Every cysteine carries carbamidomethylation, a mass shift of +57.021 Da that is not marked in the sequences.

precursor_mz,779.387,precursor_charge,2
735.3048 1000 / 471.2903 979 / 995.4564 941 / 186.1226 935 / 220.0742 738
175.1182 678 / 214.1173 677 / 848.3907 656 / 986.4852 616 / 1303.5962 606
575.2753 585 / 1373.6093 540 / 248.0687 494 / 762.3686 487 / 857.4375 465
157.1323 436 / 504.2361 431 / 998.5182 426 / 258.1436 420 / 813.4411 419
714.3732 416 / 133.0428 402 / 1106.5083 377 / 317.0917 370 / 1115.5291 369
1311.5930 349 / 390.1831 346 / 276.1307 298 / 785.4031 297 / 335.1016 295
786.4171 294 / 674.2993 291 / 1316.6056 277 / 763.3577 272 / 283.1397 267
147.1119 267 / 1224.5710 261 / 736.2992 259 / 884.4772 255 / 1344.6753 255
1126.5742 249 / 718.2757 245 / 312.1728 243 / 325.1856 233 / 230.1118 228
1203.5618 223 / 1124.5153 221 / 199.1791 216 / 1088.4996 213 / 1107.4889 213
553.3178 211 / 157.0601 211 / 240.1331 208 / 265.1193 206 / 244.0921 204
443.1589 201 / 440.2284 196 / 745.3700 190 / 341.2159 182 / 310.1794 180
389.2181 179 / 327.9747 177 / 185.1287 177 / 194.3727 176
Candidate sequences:
1) NVSMQNAVNEPVQK, 0.99
Formula: C64H108N20O23S | Theoretical neutral mass: 1556.7617 Da | Backbone bonds with an ion: 8 of 13 | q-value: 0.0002 | Organism: Homo sapiens
Identified fragments: {"y1": 147.1119, "y4": 471.2903, "y6": 714.3732, "y7": 813.4411, "y8": 884.4772, "y9": 998.5182, "y10": 1126.5742, "b2": 214.1173, "y2-NH3": 258.1436, "b3-H2O": 283.1397, "a2": 186.1226, "internal PVQ": 325.1856}

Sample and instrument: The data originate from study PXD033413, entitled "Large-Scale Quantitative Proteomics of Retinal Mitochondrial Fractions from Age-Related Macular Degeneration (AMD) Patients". Sample: Homo sapiens. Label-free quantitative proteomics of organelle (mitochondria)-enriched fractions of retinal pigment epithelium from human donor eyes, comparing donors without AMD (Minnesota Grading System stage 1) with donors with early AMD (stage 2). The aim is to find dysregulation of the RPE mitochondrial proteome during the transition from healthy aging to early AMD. Conditions of this sample: material: retinal pigment epithelium, organelle-enriched fraction; clinical group: early AMD (Minnesota Grading System stage 2). Peptides were produced with trypsin as the protease. Instrument | Orbitrap Fusion Lumos.